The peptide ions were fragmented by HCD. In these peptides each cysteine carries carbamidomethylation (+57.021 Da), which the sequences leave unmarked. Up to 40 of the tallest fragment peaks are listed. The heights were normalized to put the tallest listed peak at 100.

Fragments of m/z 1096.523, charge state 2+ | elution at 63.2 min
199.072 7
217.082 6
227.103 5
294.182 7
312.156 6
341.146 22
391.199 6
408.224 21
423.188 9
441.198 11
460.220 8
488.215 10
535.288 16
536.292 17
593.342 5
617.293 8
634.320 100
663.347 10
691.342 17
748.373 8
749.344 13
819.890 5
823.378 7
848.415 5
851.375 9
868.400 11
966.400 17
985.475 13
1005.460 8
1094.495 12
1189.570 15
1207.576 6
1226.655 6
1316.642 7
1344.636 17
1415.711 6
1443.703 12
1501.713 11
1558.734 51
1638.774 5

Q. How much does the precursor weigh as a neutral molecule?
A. 2191.031 Da, calculated as (m/z − 1.00728) × 2.

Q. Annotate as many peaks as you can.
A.
int SE-18 199.072
int SE 217.082
int PE 227.103
y2 294.182
b3 312.156
int PEN 341.146
y3-17 391.199
y3 408.224
b4-18 423.188
b4 441.198
int PENF 488.215
y5-17 617.293
y5 634.320
a6 663.347
b6 691.342
y6 749.344
y13^2 819.890
a7 823.378
y7 848.415
b7 851.375
b8 966.400
y8 985.475
b9 1094.495
b10-18 1189.570
b10 1207.576
y10 1226.655
a11 1316.642
b11 1344.636
a12 1415.711
b12 1443.703
y12 1501.713
b13 1558.734
y13 1638.774

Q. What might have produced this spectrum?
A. [Gln->pyro-Glu]-QLSELHCDKLHVDPENFK [high]

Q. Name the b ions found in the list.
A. b3, b4, b6, b7, b8, b9, b10, b11, b12 and b13.

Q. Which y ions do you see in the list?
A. y2, y3, y5, y6, y7, y8, y10, y12 and y13.

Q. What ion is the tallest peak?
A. Ion: y5. m/z: 634.320. Corresponds to the last 5 residues (PENFK), charge 1+.